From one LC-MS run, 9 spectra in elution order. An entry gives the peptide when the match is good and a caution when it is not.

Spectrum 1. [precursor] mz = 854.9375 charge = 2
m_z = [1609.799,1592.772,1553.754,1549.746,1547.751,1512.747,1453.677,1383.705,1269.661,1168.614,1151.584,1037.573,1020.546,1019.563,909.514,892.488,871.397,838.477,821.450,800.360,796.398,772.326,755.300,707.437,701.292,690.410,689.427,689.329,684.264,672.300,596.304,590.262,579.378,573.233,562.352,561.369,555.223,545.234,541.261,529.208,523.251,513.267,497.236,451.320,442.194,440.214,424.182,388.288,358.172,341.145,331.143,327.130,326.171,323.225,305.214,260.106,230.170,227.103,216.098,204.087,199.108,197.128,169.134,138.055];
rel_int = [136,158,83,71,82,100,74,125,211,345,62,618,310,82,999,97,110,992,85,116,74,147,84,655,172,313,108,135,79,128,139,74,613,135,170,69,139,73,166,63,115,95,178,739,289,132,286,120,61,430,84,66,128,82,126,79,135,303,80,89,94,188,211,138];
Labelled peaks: a2 = 169.13; b2 = 197.13; PE-CO internal = 199.11; NT internal = 216.10; PE internal = 227.10; MQ internal = 260.11; cleaved tag = 305.21; b3 = 326.17; MQA internal = 331.14; PEN internal = 341.15; b4 = 440.21; PENT internal = 442.19; y1 = 451.32; a5 = 513.27; b5-H2O = 523.25; b5 = 541.26; y2-H2O = 561.37; y2-NH3 = 562.35; PENTM internal = 573.23; y2 = 579.38; b6 = 672.30; y3-H2O = 689.43; y3-NH3 = 690.41; PENTMQ internal = 701.29; y3 = 707.44; y11-H2O^2+ = 796.40; b7 = 800.36; y4-NH3 = 821.45; y4 = 838.48; b8 = 871.40; y5-NH3 = 892.49; y5 = 909.51; y6-NH3 = 1020.55; y6 = 1037.57; y7-NH3 = 1151.58; y7 = 1168.61; y8 = 1269.66; y9 = 1383.71; y10 = 1512.75; y11-NH3 = 1592.77; y11 = 1609.80
ID: VPENTMQAMQQK(+304.21) (confident)
Matched intensity: 80%

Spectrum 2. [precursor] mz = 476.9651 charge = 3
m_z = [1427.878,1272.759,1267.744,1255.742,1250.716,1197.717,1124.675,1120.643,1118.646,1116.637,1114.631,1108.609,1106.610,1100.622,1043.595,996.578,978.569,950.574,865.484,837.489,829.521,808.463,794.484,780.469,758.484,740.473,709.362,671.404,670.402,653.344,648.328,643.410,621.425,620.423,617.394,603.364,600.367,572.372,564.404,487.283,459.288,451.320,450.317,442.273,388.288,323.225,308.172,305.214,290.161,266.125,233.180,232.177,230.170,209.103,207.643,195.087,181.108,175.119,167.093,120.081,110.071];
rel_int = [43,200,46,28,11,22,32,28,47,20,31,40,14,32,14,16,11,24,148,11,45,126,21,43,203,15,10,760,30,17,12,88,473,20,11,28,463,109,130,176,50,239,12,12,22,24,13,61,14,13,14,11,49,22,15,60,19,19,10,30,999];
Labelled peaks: imm H = 110.07; HG-CO internal = 167.09; AH-CO internal = 181.11; HG internal = 195.09; AH internal = 209.10; AHG internal = 266.13; cleaved tag = 305.21; HGL internal = 308.17; y1 = 451.32; a2 = 459.29; b2 = 487.28; y2 = 564.40; a3 = 572.37; b3 = 600.37; y3 = 621.43; a4 = 643.41; b4 = 671.40; y4-H2O = 740.47; y4 = 758.48; a5 = 780.47; b5 = 808.46; y5 = 829.52; a6 = 837.49; b6 = 865.48; a7 = 950.57; b7 = 978.57
ID: (+304.21)-Q(-17.03)ALAHGLK(+304.21) (leaning)

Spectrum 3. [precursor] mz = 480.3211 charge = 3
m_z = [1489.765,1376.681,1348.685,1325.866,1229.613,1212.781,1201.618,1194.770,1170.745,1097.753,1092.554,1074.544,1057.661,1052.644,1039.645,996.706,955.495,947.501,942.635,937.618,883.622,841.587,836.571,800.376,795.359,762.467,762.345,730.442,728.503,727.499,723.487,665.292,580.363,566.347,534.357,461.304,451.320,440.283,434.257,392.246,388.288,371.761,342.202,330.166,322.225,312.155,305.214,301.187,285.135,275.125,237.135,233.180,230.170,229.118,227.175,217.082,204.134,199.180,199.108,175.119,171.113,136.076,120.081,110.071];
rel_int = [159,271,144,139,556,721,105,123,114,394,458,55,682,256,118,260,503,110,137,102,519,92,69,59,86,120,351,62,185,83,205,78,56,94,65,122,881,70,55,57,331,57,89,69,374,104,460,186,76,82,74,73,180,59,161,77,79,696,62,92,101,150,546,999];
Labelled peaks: a2 = 199.18; b2 = 227.18; cleaved tag = 305.21; LDT-H2O internal = 312.16; LDT internal = 330.17; b3 = 342.20; y1 = 451.32; DTLK(+304.21) internal = 762.47; y2 = 883.62; y3 = 996.71; y4 = 1097.75; y5-H2O = 1194.77; y5 = 1212.78; y6 = 1325.87
ID: LLDTLK(+304.21)K(+304.21) (confident)
Matched intensity: 34%

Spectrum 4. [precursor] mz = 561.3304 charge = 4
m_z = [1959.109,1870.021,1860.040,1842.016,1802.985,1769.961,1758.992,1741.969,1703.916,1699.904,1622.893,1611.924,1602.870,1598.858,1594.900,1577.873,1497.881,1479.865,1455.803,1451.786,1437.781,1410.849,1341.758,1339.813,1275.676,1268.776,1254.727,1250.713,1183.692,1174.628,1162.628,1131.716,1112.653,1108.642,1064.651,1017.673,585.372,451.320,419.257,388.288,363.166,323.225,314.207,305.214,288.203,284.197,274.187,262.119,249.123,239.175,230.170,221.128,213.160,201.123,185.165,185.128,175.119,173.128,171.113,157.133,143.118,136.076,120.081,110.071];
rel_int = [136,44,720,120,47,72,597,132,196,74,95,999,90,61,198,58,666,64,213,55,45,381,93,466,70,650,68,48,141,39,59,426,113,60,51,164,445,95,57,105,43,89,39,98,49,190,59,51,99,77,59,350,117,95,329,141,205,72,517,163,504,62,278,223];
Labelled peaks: imm H = 110.07; imm F = 120.08; a2 = 143.12; AL-CO internal = 157.13; b2 = 171.11; VT-CO internal = 173.13; y1 = 175.12; AL internal = 185.13; LV-CO internal = 185.17; VT internal = 201.12; LV internal = 213.16; TF-CO internal = 221.13; TF internal = 249.12; FN internal = 262.12; b3 = 284.20; y2 = 288.20; cleaved tag = 305.21; LVT internal = 314.21; TFN internal = 363.17; y5 = 585.37; y6 = 1017.67; y7 = 1131.72; y8 = 1268.78; y9 = 1339.81; y10 = 1410.85; y11-H2O = 1479.87; y11 = 1497.88; y12-NH3 = 1594.90; y12 = 1611.92; y13-NH3 = 1741.97; y13 = 1758.99; b15 = 1842.02; y14 = 1860.04; y15 = 1959.11
ID: VALVTFNSAAHNK(+304.21)PSLIR (confident)
Matched intensity: 80%

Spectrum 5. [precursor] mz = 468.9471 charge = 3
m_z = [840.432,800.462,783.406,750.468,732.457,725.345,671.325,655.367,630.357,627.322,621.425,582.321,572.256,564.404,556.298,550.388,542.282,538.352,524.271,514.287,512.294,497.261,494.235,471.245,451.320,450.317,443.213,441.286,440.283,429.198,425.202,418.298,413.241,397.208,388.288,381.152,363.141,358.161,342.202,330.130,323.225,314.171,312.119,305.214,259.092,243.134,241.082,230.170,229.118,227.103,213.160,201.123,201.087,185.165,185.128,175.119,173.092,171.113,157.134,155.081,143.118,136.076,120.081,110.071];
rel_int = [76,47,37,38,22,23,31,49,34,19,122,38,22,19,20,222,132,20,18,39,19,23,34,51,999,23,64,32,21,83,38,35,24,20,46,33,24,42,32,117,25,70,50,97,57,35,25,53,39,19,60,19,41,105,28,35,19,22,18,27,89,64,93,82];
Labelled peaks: AV-CO internal = 143.12; AL-CO internal = 157.13; AV internal = 171.11; EA-CO internal = 173.09; AL internal = 185.13; a2 = 185.17; EA internal = 201.09; VE-CO internal = 201.12; b2 = 213.16; VE internal = 229.12; EE-H2O internal = 241.08; LE internal = 243.13; EE internal = 259.09; cleaved tag = 305.21; EEA-H2O internal = 312.12; EAL internal = 314.17; EEA internal = 330.13; b3 = 342.20; VEE internal = 358.16; LEAV internal = 413.24; VEEA internal = 429.20; EEAL internal = 443.21; y1 = 451.32; b4 = 471.25; a5 = 514.29; b5-H2O = 524.27; b5 = 542.28; y2 = 550.39; y3 = 621.43; b6 = 655.37; y4-H2O = 732.46; y4 = 750.47
ID: IVEEALEAVK(+304.21) (confident)
Matched intensity: 71%

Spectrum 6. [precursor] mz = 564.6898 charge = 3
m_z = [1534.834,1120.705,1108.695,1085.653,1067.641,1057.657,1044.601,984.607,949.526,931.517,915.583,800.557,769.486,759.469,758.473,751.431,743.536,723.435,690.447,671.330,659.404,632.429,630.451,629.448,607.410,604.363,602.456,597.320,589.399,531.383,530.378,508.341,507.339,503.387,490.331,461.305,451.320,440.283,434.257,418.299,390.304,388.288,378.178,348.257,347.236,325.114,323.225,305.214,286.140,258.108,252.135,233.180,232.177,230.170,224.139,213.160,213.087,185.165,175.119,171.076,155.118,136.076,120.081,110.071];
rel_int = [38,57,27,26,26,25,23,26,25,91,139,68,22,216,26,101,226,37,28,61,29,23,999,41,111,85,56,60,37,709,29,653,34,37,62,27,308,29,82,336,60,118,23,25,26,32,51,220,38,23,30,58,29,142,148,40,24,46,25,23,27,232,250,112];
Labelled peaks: ST(-18.01) internal = 171.08; IV-CO internal = 185.17; IV internal = 213.16; IGD internal = 286.14; cleaved tag = 305.21; a1 = 390.30; b1 = 418.30; y1 = 451.32; y2-H2O = 490.33; a2 = 503.39; y2 = 508.34; b2 = 531.38; y3-H2O = 589.40; a3 = 602.46; y3 = 607.41; b3 = 630.45; y4 = 690.45; b4 = 743.54; y5-H2O = 759.47; b5 = 800.56; b6 = 915.58; y7-H2O = 931.52; y7 = 949.53; b7-H2O = 984.61; y8-H2O = 1044.60; a8 = 1057.66; b8-H2O = 1067.64; b8 = 1085.65
ID: (+304.21)-LIVIGDST(-18.01)VGK(+304.21) (leaning) / (+304.21)-LIVIGDS(-18.01)TVGK(+304.21) (doubtful)

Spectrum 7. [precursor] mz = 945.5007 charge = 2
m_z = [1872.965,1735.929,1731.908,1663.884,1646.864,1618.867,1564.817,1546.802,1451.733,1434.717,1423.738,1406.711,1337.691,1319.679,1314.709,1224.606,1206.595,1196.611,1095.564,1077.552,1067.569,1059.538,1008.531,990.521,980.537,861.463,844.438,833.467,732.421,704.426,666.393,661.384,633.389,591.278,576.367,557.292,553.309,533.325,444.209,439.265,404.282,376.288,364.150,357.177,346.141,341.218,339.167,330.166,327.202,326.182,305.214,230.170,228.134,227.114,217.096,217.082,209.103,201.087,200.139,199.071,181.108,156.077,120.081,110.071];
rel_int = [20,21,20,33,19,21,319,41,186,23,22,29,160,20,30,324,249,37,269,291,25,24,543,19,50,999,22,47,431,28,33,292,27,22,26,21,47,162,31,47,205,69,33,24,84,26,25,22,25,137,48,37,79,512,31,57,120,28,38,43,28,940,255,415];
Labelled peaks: imm H = 110.07; imm F = 120.08; y1 = 156.08; SE-H2O internal = 199.07; LN-CO internal = 200.14; AE internal = 201.09; y2-H2O = 209.10; SE internal = 217.08; y2 = 227.11; LN internal = 228.13; cleaved tag = 305.21; y3 = 326.18; NLV internal = 327.20; SEL internal = 330.17; ELN-H2O internal = 339.17; LNL internal = 341.22; EFS-H2O internal = 346.14; ELN internal = 357.18; EFS internal = 364.15; a1 = 376.29; b1 = 404.28; y4 = 439.27; SELN internal = 444.21; b2 = 533.33; y5 = 553.31; a3 = 633.39; b3 = 661.38; y6 = 666.39; a4 = 704.43; b4 = 732.42; a5 = 833.47; b5-NH3 = 844.44; b5 = 861.46; a6 = 980.54; b6-H2O = 990.52; b6 = 1008.53; a7 = 1067.57; b7-H2O = 1077.55; b7 = 1095.56; a8 = 1196.61; b8-H2O = 1206.60; b8 = 1224.61; b9-H2O = 1319.68; b9 = 1337.69; a10 = 1423.74; b10-NH3 = 1434.72; b10 = 1451.73; b11-H2O = 1546.80; b11 = 1564.82; b12-NH3 = 1646.86; b12 = 1663.88
ID: (+304.21)-VEQAEFSELNLVAH (confident)
Matched intensity: 96%; Specificity: one end was not made by the enzyme

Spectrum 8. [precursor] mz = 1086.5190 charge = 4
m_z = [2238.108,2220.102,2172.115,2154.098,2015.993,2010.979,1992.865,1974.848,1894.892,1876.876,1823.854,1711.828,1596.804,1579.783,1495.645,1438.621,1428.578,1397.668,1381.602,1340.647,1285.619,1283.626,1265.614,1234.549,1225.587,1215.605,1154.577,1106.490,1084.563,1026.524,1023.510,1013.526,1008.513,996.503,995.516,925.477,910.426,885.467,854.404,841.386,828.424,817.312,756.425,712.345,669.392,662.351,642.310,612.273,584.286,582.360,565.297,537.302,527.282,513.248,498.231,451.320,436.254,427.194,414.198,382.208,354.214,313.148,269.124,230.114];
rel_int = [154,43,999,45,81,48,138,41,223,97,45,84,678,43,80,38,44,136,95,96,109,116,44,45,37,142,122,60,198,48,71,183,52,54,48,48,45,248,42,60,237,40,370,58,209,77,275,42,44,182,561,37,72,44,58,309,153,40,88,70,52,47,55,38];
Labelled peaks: TQ internal = 230.11; PGGG internal = 269.12; PSQ internal = 313.15; PGGGL internal = 382.21; PSTQ internal = 414.20; PSQN internal = 427.19; b1 = 436.25; y1 = 451.32; PSQNA internal = 498.23; PGGGLM internal = 513.25; PSTQL internal = 527.28; a2 = 537.30; b2 = 565.30; y2 = 582.36; PSTQLD internal = 642.31; b3 = 662.35; y3 = 669.39; y4 = 756.43; b5-H3PO4 = 828.42; y5 = 885.47; b6-H3PO4 = 925.48; y6-H2O = 995.52; y6-NH3 = 996.50; y6 = 1013.53; b7-H3PO4 = 1026.52; y7 = 1084.56; b7-H2O = 1106.49; b8-H3PO4 = 1154.58; y8 = 1215.61; b8-H2O = 1234.55; b9-H3PO4 = 1283.63; b10-H3PO4 = 1340.65; b9 = 1381.60; b11-H3PO4 = 1397.67; b10 = 1438.62; b11 = 1495.65; y13-NH3 = 1579.78; y13 = 1596.80; y14 = 1711.83; b15-H3PO4 = 1823.85; b16-H3PO4 = 1894.89; b16-H2O = 1974.85; b16 = 1992.87; y19-H2O = 2220.10; y19 = 2238.11
ID: (+304.21)-MEPPS(+79.97)PTQEGGPSQNALPSTQLDPGGGLMAQESSMK(+304.21) (confident)
Matched intensity: 75%

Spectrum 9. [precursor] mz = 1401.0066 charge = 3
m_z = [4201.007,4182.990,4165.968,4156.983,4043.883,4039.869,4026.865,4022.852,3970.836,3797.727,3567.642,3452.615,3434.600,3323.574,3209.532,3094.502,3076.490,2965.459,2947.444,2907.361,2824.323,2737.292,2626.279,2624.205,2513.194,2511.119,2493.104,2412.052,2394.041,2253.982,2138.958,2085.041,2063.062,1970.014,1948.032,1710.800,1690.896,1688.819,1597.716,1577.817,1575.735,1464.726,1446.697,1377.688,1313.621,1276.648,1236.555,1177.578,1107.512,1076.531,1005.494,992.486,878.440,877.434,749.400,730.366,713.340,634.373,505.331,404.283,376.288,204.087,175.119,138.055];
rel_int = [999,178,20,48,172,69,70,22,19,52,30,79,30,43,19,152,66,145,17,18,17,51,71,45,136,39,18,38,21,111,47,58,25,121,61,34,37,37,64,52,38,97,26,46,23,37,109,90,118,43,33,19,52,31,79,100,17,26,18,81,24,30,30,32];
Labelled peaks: y1 = 175.12; a1 = 376.29; b1 = 404.28; b2 = 505.33; b3 = 634.37; y7-NH3 = 713.34; y7 = 730.37; b4 = 749.40; y8 = 877.43; b5 = 878.44; b6 = 992.49; y9 = 1005.49; y10 = 1076.53; b7 = 1107.51; y11 = 1177.58; b8 = 1236.56; y12 = 1276.65; y13 = 1377.69; b10 = 1446.70; y14 = 1464.73; b11 = 1575.74; y15 = 1577.82; b12 = 1688.82; y16 = 1690.90; y19 = 1948.03; y20 = 2063.06; b16 = 2138.96; b17 = 2253.98; b19-H2O = 2394.04; b19 = 2412.05; b20-H2O = 2493.10; b20 = 2511.12; y24 = 2513.19; b21 = 2624.21; y25 = 2626.28; b22 = 2737.29; b23 = 2824.32; b24-H2O = 2907.36; y28-H2O = 2947.44; y28 = 2965.46; y29-H2O = 3076.49; y29 = 3094.50; y30 = 3209.53; y31 = 3323.57; y32-H2O = 3434.60; y32 = 3452.62; y33 = 3567.64; y35 = 3797.73; b35 = 4026.87; prec = 4201.01
ID: (+304.21)-VTEDENDEPIEIPSEDDGTVLLSTVTAQFPGAC(+57.02)GLR, carrying a sodium ion in place of a proton (+21.982 Da) at an undetermined site (fairly confident)

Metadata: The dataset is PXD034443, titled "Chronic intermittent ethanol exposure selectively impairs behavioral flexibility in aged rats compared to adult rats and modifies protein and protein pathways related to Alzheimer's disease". The sample was taken from Rattus norvegicus. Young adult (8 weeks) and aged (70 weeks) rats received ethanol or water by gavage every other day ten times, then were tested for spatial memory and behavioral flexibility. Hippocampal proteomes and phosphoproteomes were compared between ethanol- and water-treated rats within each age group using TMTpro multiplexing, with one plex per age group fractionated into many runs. Experimental condition: material: hippocampus; time: young adult (8 weeks old at start); tmt mix: ethanol gavage and water gavage rats; fraction: 16. The proteins had been digested by trypsin. MS/MS acquired on Q Exactive HF.